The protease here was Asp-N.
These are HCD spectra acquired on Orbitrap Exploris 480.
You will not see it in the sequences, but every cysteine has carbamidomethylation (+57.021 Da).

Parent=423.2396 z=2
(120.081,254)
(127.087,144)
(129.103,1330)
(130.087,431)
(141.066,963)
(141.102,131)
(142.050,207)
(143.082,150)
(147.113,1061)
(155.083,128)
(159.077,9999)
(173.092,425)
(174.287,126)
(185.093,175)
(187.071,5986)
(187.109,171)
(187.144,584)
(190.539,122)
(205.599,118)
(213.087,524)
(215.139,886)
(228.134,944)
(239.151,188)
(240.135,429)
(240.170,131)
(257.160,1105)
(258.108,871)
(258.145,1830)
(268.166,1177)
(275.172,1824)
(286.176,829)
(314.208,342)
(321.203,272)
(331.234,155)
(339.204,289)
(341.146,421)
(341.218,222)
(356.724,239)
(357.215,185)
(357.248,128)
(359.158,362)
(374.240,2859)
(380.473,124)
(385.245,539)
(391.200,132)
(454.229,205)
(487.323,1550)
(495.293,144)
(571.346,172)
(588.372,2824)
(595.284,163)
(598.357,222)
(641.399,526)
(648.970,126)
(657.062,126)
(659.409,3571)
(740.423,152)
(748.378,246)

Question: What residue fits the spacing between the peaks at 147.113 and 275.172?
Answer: Taking the difference yields 128.059, in agreement with glutamine (Q), residue mass 128.059.

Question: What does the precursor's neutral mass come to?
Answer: Applying (m/z − 1.00728) × 2 yields 844.465 Da.

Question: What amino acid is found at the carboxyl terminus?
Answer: Lysine [K].

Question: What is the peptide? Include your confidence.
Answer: DAATIVQK
ID confidence: 99%
Alternative assignments: none close

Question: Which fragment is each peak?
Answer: y1-18 = 129.103; y1-17 = 130.087; internal AA = 143.082; y1 = 147.113; internal AT-18 = 155.083; a2 = 159.077; internal AT = 173.092; b2 = 187.071; internal TI-28 = 187.144; internal TI = 215.139; internal VQ = 228.134; y2-18 = 257.160; b3 = 258.108; y2-17 = 258.145; y2 = 275.172; y5-17^2 = 286.176; internal TIV = 314.208; y6-18^2 = 321.203; b4-18 = 341.146; internal IVQ = 341.218; y7-18^2 = 356.724; y3-17 = 357.215; b4 = 359.158; y3 = 374.240; internal ATIV = 385.245; b5-18 = 454.229; y4 = 487.323; y5-17 = 571.346; y5 = 588.372; y6-18 = 641.399; y6 = 659.409

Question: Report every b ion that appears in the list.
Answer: b2, b3 and b4.

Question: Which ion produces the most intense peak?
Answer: The ion a2 gives the peak at m/z 159.077; it corresponds to the first 2 residues (DA), charge 1+, minus CO.

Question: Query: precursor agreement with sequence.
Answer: theoretical_mz=423.2400; error=-0.9 ppm.

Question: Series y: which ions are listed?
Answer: y1, y2, y3, y4, y5 and y6.